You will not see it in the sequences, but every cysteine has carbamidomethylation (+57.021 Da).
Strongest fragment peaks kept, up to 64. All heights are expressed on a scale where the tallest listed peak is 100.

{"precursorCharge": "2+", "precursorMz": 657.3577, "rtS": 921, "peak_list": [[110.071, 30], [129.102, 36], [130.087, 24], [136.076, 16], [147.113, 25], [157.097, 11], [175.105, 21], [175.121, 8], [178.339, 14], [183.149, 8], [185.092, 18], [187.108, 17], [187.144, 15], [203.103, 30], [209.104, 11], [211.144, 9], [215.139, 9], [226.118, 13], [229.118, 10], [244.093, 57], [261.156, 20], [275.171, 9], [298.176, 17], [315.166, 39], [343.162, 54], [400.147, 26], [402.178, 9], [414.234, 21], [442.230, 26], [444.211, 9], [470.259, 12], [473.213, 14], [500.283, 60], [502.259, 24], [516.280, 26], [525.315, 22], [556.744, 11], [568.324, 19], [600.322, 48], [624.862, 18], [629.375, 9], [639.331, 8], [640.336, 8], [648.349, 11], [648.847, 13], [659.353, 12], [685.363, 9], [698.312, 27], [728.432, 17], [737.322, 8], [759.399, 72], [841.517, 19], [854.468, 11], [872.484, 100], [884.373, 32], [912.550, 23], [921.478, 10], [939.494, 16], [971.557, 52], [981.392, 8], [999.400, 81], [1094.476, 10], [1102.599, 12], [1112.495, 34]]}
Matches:
* GADVVITGTPQGAK, secure
Mods: none; Chemical formula: C56H96N16O20; Theoretical neutral mass: 1312.6987 Da; Precursor mass error: +1.6 ppm; Cleavages seen: 7 of 13; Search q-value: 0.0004; Protein: Ribose-5-phosphate isomerase A (rpiA, Q9KP93); Protein positions: 202-215; Protein's organism: Vibrio cholerae; Neutral mass: 1312.701 Da; Residues whose order the peaks leave open: G1-D3, T7-T9, P10-Q11, G12-A13
Explained peaks: y1-H2O 129.102, y1-NH3 130.087, y1 147.113, b3 244.093, y3 275.171, a4 315.166, b4 343.162, a5 414.234, b5 442.230, y5 500.283, y7-H2O 640.336, precursor-H2O^2 648.349, precursor-NH3^2 648.847, y8 759.399, y9-H2O 854.468, y9 872.484, y10 971.557

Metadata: In terms of species, the sample is from Vibrio cholerae O1 biovar El Tor str. N16961. Sample conditions: strain: N16961; material: membrane fraction; fraction: gel band 10. The digest was prepared with trypsin. Which instrument? Orbitrap Fusion Lumos.